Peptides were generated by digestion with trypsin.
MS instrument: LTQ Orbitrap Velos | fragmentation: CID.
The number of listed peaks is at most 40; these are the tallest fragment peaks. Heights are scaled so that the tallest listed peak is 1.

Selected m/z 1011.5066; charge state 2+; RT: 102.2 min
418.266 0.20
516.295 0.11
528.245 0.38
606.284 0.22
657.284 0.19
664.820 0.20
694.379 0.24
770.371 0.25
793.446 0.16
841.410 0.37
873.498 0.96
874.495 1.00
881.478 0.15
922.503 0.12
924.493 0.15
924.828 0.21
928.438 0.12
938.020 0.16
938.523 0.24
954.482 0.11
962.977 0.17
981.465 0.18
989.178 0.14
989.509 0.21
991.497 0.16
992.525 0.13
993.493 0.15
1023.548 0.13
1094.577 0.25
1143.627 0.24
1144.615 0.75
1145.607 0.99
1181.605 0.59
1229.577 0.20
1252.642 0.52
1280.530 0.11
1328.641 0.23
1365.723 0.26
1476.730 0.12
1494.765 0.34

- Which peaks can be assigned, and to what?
  y4 (418.27), y6 (694.38), y7 (793.45), y8 (922.50), y9 (1023.55), y10 (1094.58), y11 (1181.61), y12 (1252.64), y13 (1365.72), y14 (1494.77), y18(2+) (962.98), b5 (528.25), b6 (657.28), b7 (770.37), b8 (841.41), b9 (928.44), b12 (1229.58), b13 (1328.64), y18-17(2+) (954.48), b10-18 (981.47)

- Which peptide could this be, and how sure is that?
  PPGFEELASATEVFETGIK (99%)

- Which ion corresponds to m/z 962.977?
  Peak at m/z 962.977, assigned y18(2+): the last 18 residues (PGFEELASATEVFETGIK), charge 2+.